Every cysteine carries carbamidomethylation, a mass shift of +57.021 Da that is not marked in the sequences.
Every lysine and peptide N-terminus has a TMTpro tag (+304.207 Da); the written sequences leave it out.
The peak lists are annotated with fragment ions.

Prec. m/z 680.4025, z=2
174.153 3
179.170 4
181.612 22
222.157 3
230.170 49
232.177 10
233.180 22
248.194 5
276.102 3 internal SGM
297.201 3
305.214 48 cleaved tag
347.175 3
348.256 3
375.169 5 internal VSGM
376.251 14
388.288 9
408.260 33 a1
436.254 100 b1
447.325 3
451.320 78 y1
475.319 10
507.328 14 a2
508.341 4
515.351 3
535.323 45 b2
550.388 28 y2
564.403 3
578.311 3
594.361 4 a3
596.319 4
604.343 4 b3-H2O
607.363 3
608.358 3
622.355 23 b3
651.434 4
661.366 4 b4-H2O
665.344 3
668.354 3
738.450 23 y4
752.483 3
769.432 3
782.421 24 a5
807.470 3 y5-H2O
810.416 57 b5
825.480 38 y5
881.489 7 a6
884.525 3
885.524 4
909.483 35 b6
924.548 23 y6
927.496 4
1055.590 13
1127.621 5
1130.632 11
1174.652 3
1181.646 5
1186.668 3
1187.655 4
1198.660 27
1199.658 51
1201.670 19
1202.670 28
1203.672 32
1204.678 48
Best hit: MVSGMVK (near certain)
Formula: C47[13C]14H108N10[15N]4O15S2 | Monoisotopic mass: 1358.7911 Da | Error: -0.5 ppm | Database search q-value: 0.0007 | Taxon: Homo sapiens | Stretches of unproven order: G4-M5

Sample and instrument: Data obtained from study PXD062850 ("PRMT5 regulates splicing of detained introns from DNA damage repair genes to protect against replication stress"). The origin of the sample is Homo sapiens. Sample details: material: Merkel cell carcinoma cells. The enzyme used for digestion was trypsin. Instrument = Orbitrap Eclipse; fragmentation = HCD.